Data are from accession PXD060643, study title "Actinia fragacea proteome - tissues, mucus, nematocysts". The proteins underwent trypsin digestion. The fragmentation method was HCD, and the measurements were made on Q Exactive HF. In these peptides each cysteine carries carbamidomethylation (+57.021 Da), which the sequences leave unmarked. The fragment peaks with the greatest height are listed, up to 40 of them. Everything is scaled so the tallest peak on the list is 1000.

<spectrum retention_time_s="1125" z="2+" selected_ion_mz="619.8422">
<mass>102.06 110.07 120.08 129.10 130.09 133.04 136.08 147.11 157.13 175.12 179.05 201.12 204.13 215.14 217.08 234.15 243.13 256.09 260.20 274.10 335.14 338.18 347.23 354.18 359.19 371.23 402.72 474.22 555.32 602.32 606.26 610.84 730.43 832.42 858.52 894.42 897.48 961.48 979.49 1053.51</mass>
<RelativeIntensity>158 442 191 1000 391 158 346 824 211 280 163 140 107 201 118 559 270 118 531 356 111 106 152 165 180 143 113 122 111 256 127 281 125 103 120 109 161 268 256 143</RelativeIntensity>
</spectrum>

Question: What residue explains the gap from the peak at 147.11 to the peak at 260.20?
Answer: The gap is 113.09, which matches leucine or isoleucine (L/I), residue mass 113.08.

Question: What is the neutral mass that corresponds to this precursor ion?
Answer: 1237.670 Da; that is (m/z − 1.00728) times 2.

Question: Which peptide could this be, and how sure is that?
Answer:
1) EGGHKDLLEIK: firm, 99%

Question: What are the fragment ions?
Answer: y1 at 147.11, y2 at 260.20, y6 at 730.43, y7 at 858.52, y10(2+) at 555.32, b9 at 979.49, y1-H2O at 129.10, y1-NH3 at 130.09, y3-H2O at 371.23, b6-H2O at 606.26, b8-H2O at 832.42, b9-H2O at 961.48, a1 at 102.06, parent-H2O(2+) at 610.84, imm. H at 110.07

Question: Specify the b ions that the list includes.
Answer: b9.

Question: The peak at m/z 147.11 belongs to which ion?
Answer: m/z 147.11 represents y1, namely the last residue (K), charge 1+.

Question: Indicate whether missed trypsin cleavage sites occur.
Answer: 1 (after K5).